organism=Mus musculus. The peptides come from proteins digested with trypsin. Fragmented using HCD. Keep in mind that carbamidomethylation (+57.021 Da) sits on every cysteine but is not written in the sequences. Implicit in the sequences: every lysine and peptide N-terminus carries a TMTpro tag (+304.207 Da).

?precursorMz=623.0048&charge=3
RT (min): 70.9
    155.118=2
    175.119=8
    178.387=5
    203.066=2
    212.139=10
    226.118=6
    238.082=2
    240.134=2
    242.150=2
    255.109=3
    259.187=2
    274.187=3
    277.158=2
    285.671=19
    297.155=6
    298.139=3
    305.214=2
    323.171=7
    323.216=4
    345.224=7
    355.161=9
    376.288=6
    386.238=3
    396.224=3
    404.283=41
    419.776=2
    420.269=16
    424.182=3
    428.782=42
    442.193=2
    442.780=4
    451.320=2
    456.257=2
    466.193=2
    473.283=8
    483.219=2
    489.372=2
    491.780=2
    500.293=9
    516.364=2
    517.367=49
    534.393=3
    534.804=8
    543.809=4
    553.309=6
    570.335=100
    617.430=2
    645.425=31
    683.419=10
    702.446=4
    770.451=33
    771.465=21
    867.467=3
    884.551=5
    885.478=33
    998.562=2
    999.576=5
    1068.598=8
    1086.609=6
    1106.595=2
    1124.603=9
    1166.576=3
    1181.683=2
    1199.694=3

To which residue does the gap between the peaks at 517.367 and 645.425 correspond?
Gap of 128.058 observed, consistent with residue mass 128.059 for glutamine (Q).

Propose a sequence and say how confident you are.
VIQGS[+79.9663]LDSLPQAVR
Estimated probability: 0.99
Competing matches: none

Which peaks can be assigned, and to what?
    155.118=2 none
    175.119=8 y1+
    178.387=5 none
    203.066=2 internal DS
    212.139=10 none
    226.118=6 internal PQ
    238.082=2 none
    240.134=2 none
    242.150=2 internal IQ
    255.109=3 none
    259.187=2 none
    274.187=3 y2+
    277.158=2 y5-NH3++
    285.671=19 y5++
    297.155=6 internal PQA
    298.139=3 none
    305.214=2 cleaved tag
    323.171=7 none
    323.216=4 none
    345.224=7 y3+
    355.161=9 none
    376.288=6 a1+
    386.238=3 none
    396.224=3 internal PQAV
    404.283=41 b1+
    419.776=2 none
    420.269=16 none
    424.182=3 none
    428.782=42 none
    442.193=2 none
    442.780=4 none
    451.320=2 none
    456.257=2 y4-NH3+
    466.193=2 none
    473.283=8 y4+
    483.219=2 none
    489.372=2 a2+
    491.780=2 none
    500.293=9 none
    516.364=2 none
    517.367=49 b2+
    534.393=3 none
    534.804=8 none
    543.809=4 none
    553.309=6 y5-NH3+
    570.335=100 y5+
    617.430=2 a3+
    645.425=31 b3+
    683.419=10 y6+
    702.446=4 b4+
    770.451=33 y7+
    771.465=21 b5-H3PO4+
    867.467=3 y8-H2O+
    884.551=5 b6-H3PO4+
    885.478=33 y8+
    998.562=2 y9+
    999.576=5 b7-H3PO4+
    1068.598=8 none
    1086.609=6 b8-H3PO4+
    1106.595=2 none
    1124.603=9 y11-H3PO4+
    1166.576=3 b8-H2O+
    1181.683=2 none
    1199.694=3 b9-H3PO4+

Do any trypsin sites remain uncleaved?
Missed sites: 0.